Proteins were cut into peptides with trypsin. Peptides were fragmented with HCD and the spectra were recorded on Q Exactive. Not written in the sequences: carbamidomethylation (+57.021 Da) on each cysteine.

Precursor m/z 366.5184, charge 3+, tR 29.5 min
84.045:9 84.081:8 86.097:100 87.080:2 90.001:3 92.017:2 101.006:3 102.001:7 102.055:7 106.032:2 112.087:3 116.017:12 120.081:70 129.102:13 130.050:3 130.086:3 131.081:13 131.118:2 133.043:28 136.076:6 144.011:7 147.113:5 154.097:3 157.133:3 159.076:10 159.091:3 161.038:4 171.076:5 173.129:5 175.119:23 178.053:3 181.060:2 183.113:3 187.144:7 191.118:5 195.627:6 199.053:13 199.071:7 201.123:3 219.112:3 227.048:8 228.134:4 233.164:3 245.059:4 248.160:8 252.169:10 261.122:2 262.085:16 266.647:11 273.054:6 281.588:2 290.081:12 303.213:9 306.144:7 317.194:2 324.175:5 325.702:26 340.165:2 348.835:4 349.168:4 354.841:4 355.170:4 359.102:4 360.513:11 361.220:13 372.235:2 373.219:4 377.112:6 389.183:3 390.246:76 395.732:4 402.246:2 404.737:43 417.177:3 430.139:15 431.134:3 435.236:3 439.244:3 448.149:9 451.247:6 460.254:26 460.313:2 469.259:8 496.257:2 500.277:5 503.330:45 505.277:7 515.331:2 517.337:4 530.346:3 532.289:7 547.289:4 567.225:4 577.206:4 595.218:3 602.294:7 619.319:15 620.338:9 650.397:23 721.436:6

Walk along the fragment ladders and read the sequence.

The neutral mass calculated from the precursor m/z 366.5184 and charge 3+ is 1096.533 Da.

y ladder (C-terminus first), start = water + proton (19.018):
y1 175.119: +156.101 = R
y2 303.213: +128.094 = K
y3 390.246: +87.033 = S
y4 503.330: +113.084 = L/I
y5 650.397: +147.067 = F
y6 721.436: +71.039 = A
Delta mass, final y ion to intact peptide (MH+): 376.10 = a gap that this step does not resolve

Here is the b series, read from the N-terminus and starting from a proton (1.007):
b2 290.081: +289.074 = possibly C(+57.02) + E
b3 377.112: +87.031 = S
b4 448.149: +71.037 = A
b5 595.218: +147.069 = F

What the steps support is [289.074 Da]SAFLSKR; they leave the rest open. Read L as L or I.

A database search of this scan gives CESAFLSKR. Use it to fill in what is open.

C[Carbamidomethyl]E accounts for the 289.074 gap (calc. 289.073).
The peptide's calculated mass is 1096.534 Da.

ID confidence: near certain, 99%
Fragment assignments: 86.097 immonium L/I, 390.246 y3, 120.081 immonium F, 503.330 y4, 404.737 y7 2+, 133.043 a1, 325.702 y5 2+, 460.254 y8-H2O 2+, 175.119 y1, 650.397 y5, 262.085 a2, 430.139 b4-H2O, 361.220 y6 2+, 131.081 internal-SA-CO, 290.081 b2, 360.513 p-H2O 3+, 252.169 y4 2+, 159.076 internal-SA, 303.213 y2, 84.045 immonium E-H2O, 448.149 b4, 469.259 y8 2+, 84.081 immonium K-NH3, 102.055 immonium E, 306.144 internal-SAF, 195.627 y3 2+, 721.436 y6, 377.112 b3, 173.129 internal-LS-CO, 191.118 internal-AF-CO, 577.206 b5-H2O, 395.732 y7-H2O 2+, 567.225 a5, 373.219 y3-NH3, 359.102 b3-H2O, 595.218 b5, 201.123 internal-LS, 183.113 internal-LS-H2O, 112.087 immonium R-NH3, 219.112 internal-AF, 372.235 y3-H2O